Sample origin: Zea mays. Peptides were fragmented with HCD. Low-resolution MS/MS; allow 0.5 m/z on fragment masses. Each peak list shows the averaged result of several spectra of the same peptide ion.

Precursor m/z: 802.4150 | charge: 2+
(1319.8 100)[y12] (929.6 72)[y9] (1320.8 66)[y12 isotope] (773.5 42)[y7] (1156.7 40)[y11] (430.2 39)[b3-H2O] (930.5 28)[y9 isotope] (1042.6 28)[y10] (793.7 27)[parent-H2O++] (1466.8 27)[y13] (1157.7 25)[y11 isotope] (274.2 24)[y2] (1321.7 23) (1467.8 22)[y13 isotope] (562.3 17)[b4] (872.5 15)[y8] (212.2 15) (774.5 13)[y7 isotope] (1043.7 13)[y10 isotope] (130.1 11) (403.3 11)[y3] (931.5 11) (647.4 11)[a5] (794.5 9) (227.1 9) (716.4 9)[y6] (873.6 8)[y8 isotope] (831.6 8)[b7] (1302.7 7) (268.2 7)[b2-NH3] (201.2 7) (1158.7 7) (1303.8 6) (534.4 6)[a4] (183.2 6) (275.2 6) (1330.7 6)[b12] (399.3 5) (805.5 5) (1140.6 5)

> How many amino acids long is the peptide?
Residue count: 14.

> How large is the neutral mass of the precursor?
Using (m/z − 1.00728) × 2, the mass is 1602.815 Da.

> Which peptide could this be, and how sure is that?
HFYNLGVGAIEEVR
ID confidence: 99%

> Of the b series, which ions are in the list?
b4, b7 and b12.

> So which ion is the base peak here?
Peak at m/z 1319.8, assigned y12: the last 12 residues (YNLGVGAIEEVR), charge 1+.

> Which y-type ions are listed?
y2, y3, y6, y7, y8, y9, y10, y11, y12 and y13.

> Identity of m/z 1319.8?
Peak at m/z 1319.8, assigned y12: the last 12 residues (YNLGVGAIEEVR), charge 1+.